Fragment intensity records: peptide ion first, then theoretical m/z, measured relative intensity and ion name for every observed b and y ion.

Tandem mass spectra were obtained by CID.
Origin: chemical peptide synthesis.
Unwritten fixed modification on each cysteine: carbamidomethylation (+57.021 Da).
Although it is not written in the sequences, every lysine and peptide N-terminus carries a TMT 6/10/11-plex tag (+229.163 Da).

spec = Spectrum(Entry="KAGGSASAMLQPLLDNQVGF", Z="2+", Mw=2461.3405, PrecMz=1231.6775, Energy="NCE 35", peaks=[(587.4281,5,"b1"),(658.4652,3,"b2"),(666.8891,6,"b10^2"),(715.4867,2,"b3"),(730.9184,32,"b11^2"),(772.5081,2,"b4"),(779.4448,2,"b12^2"),(792.3887,4,"y7"),(835.9868,12,"b13^2"),(859.5402,3,"b5"),(892.5289,6,"b14^2"),(930.5773,6,"b6"),(950.0424,17,"b15^2"),(1002.5255,27,"y9"),(1007.0638,11,"b16^2"),(1017.6093,7,"b7"),(1071.0931,21,"b17^2"),(1088.6465,13,"b8"),(1120.6273,36,"b18^2"),(1130.5841,3,"y10"),(1149.1381,13,"b19^2"),(1219.6869,6,"b9"),(1332.7710,31,"b10"),(1460.8296,100,"b11"),(1670.9664,9,"b13"),(1784.0504,5,"b14"),(1899.0774,5,"b15")])

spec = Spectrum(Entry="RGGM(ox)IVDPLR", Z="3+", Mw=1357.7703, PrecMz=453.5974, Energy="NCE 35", peaks=[(175.1190,5,"y1"),(385.2558,59,"y3"),(386.2713,9,"b1"),(487.2604,3,"y9^2"),(487.7682,100,"b7^2"),(500.2827,1,"y4"),(536.2946,2,"b8^2"),(592.8366,5,"b9^2")])

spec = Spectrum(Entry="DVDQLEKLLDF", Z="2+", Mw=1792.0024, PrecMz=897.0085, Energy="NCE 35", peaks=[(345.1971,5,"b1"),(444.2656,3,"b2"),(559.2925,23,"b3"),(643.8715,9,"b7^2"),(687.3511,5,"b4"),(700.4135,25,"b8^2"),(756.9555,26,"b9^2"),(800.4351,3,"b5"),(814.4690,100,"b10^2"),(864.5392,7,"y5"),(929.4777,6,"b6"),(993.5818,3,"y6"),(1106.6659,2,"y7"),(1234.7245,9,"y8"),(1349.7513,2,"y9"),(1448.8198,2,"y10")])

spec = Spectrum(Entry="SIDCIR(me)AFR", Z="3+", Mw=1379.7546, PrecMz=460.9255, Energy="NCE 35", peaks=[(175.1190,4,"y1"),(317.2022,2,"b1"),(322.1874,3,"y2"),(338.7163,2,"y5^2"),(393.2245,11,"y3"),(418.7316,100,"y6^2"),(430.2863,6,"b2"),(494.7760,3,"b6^2"),(530.2946,6,"b7^2"),(532.7871,3,"y8^2"),(545.3132,47,"b3"),(603.8287,20,"b8^2"),(676.4253,1,"y5"),(705.3439,7,"b4"),(818.4280,2,"b5")])

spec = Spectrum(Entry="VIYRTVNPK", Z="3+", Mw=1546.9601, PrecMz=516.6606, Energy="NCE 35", peaks=[(188.6415,3,"y1^2"),(237.1679,11,"y2^2"),(294.1894,2,"y3^2"),(329.2386,18,"b1"),(343.7236,1,"y4^2"),(376.2757,35,"y1"),(381.2472,28,"b4^2"),(431.7710,9,"b5^2"),(442.3227,21,"b2"),(472.2979,13,"y6^2"),(473.3285,100,"y2"),(481.3052,8,"b6^2"),(538.3267,18,"b7^2"),(553.8296,12,"y7^2"),(586.8531,5,"b8^2"),(587.3714,29,"y3"),(605.3860,16,"b3"),(610.3716,63,"y8^2"),(686.4398,25,"y4"),(761.4871,2,"b4"),(787.4875,13,"y5"),(862.5348,1,"b5"),(961.6032,3,"b6"),(1075.6461,5,"b7")])

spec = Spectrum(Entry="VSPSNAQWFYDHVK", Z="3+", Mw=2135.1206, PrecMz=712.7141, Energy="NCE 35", peaks=[(306.7052,17,"y3^2"),(329.2386,13,"b1"),(364.2186,16,"y4^2"),(376.2757,100,"y1"),(416.2707,21,"b2"),(445.7503,14,"y5^2"),(475.3441,59,"y2"),(513.3234,5,"b3"),(519.2845,29,"y6^2"),(600.3555,19,"b4"),(612.4031,98,"y3"),(676.3535,8,"y8^2"),(714.3984,2,"b5"),(727.4300,33,"y4"),(768.8935,5,"y10^2"),(785.4355,30,"b6"),(812.4095,11,"y11^2"),(831.3991,38,"b12^2"),(860.9359,11,"y12^2"),(880.9333,59,"b13^2"),(890.4933,60,"y5"),(904.4519,36,"y13^2"),(913.4941,87,"b7"),(1037.5618,25,"y6"),(1099.5734,17,"b8"),(1223.6411,10,"y7"),(1246.6418,14,"b9"),(1351.6996,3,"y8"),(1409.7051,6,"b10"),(1524.7321,16,"b11")])

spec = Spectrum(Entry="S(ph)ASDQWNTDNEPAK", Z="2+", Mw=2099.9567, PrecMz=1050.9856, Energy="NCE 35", peaks=[(376.2757,22,"y1"),(397.1686,6,"b1"),(447.3128,3,"y2"),(468.2057,2,"b2"),(544.3656,93,"y3"),(555.2377,2,"b3"),(652.3276,5,"y9^2"),(670.2646,35,"b4"),(673.4082,11,"y4"),(787.4511,100,"y5"),(798.3232,13,"b5"),(902.4781,16,"y6"),(984.4025,35,"b6"),(1098.4454,11,"b7"),(1117.5687,28,"y8"),(1199.4932,4,"b8"),(1303.6479,23,"y9"),(1314.5201,39,"b9"),(1428.5630,6,"b10"),(1431.7065,52,"y10"),(1546.7335,8,"y11"),(1557.6056,28,"b11"),(1633.7655,6,"y12"),(1704.8026,11,"y13"),(1725.6954,5,"b13")])

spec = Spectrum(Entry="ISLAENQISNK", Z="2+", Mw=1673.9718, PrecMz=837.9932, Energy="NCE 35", peaks=[(343.2543,46,"b1"),(376.2757,46,"y1"),(430.2863,42,"b2"),(490.3187,25,"y2"),(543.3704,50,"b3"),(577.3507,100,"y3"),(614.4075,54,"b4"),(690.4348,50,"y4"),(743.4501,75,"b5"),(818.4933,21,"y5"),(857.4930,25,"b6"),(932.5363,71,"y6"),(985.5516,50,"b7"),(1061.5789,58,"y7"),(1098.6356,54,"b8"),(1132.6160,71,"y8"),(1185.6677,17,"b9"),(1245.7001,25,"y9"),(1299.7106,29,"b10"),(1332.7321,88,"y10")])